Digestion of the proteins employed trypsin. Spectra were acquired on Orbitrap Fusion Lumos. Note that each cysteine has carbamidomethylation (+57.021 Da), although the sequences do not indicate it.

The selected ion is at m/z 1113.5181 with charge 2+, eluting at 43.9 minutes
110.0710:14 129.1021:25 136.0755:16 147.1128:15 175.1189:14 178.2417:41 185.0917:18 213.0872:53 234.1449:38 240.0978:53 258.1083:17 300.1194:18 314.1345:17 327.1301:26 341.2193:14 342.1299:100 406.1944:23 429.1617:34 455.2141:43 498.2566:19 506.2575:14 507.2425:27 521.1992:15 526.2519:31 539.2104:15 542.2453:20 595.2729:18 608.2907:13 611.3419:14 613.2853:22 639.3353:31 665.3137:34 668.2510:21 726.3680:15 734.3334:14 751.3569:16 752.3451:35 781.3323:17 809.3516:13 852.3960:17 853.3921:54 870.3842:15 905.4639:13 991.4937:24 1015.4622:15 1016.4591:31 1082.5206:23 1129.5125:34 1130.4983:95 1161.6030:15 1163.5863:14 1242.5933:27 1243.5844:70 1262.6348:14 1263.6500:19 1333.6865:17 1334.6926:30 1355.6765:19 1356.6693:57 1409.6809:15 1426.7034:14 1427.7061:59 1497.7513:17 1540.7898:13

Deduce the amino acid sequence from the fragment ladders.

The 2+ precursor ion, m/z 1113.5181, has neutral mass 2225.022 Da.

Take water plus a proton (19.018) as the start and read the y series from the C-terminus:
y1 147.1128: +128.0950 = K
y2 234.1449: +87.0321 = S
y4 406.1944: +172.0495 = maybe D + G; order not shown
y5 507.2425: +101.0481 = T
y6 608.2907: +101.0482 = T
y7 665.3137: +57.0230 = G
y8 752.3451: +87.0314 = S
y9 853.3921: +101.0470 = T
y10 1016.4591: +163.0670 = Y
y11 1130.4983: +114.0392 = N
y12 1243.5844: +113.0861 = L/I
y13 1356.6693: +113.0849 = L/I
y14 1427.7061: +71.0368 = A
y15 1540.7898: +113.0837 = L/I
Subtracting the last y ion from MH+: 685.24 = an unread stretch

b ions read from the N-terminal end; the starting point is a proton (1.007):
b2 258.1083: +257.1010 = maybe A + W, or C(+57.02) + P, or E + Q; order not shown
b(n) 870.3842: +612.2759 = an unread stretch

b 258.1083 plus y 1540.7898 differs from the neutral mass plus two protons by 428.14 = an unread stretch

Partial sequence: <257.1010><428.14>LALLNYTSGTT<172.0495>SK. Leu and Ile weigh the same, so both are written L.

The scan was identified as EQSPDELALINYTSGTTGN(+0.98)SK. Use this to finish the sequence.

EQ accounts for the 257.1010 gap (calc. 257.101).
SPDE accounts for the 428.14 gap (calc. 428.154).
GN(+0.98) accounts for the 172.0495 gap (calc. 172.048).
The whole peptide comes to 2225.034 Da, against 2225.022 measured.

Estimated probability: 0.98
Assigned peaks: y1-H2O+ (129.1021); imm Y (136.0755); y1+ (147.1128); SP internal (185.0917); PD internal (213.0872); y2+ (234.1449); b2-H2O+ (240.0978); b2+ (258.1083); SPD internal (300.1194); b3-H2O+ (327.1301); LIN internal (341.2193); PDE internal (342.1299); y4+ (406.1944); SPDE internal (429.1617); PDEL internal (455.2141); y5+ (507.2425); PDELA internal (526.2519); b5-H2O+ (539.2104); y6+ (608.2907); y12-H2O++ (613.2853); PDELAL internal (639.3353); y7+ (665.3137); b6-H2O+ (668.2510); y8-H2O+ (734.3334); y8+ (752.3451); b7-H2O+ (781.3323); y9+ (853.3921); b8+ (870.3842); y10+ (1016.4591); y11+ (1130.4983); y12+ (1243.5844); y13+ (1356.6693); y14+ (1427.7061); y15+ (1540.7898)